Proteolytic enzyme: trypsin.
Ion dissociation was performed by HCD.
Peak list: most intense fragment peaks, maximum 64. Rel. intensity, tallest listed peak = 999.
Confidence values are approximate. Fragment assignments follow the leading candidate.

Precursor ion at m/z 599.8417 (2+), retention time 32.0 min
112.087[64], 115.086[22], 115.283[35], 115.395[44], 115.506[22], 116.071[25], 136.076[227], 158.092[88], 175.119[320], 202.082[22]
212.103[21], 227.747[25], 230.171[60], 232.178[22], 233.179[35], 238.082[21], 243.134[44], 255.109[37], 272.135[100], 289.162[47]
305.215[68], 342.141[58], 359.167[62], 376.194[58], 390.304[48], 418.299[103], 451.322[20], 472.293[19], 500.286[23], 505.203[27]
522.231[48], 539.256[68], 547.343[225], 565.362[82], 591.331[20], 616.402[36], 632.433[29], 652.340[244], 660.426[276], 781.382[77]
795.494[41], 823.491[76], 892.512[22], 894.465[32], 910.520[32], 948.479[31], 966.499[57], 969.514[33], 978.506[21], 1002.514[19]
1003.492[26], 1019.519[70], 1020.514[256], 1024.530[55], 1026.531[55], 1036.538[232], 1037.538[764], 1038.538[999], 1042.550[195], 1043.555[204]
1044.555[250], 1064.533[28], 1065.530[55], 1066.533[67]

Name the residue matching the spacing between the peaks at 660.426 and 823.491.
The residue mass of tyrosine (Y) is 163.063, which matches the gap of 163.065.

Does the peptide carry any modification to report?
Yes. Mods: a TMTpro tag on the N-terminus.

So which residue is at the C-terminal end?
Arginine (R).

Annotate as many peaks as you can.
{"y1 +R": 175.119, "y2 +N": 289.162, "y3 +S": 376.194, "y4 +Y": 539.256, "y5 +L": 652.340, "y6 +E": 781.382, "b1 +[+304.2071]-L": 418.299, "b2 +E": 547.343, "b3 +L": 660.426, "b4 +Y": 823.491, "b5 +S": 910.520, "y1-NH3": 158.092, "y2-NH3": 272.135, "y3-NH3": 359.167, "y4-NH3": 522.231, "b5-H2O": 892.512, "a1": 390.304, "a3": 632.433, "a4": 795.494, "prec-NH3²⁺": 591.331, "imm R-NH3": 112.087, "imm Y": 136.076, "tag ion": 305.215}

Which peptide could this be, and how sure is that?
[+304.2071]-LELYSNR
Assignment confidence: near certain

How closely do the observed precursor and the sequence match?
The theoretical m/z is 599.8412, which gives an error of +0.9 ppm.

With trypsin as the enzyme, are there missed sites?
No.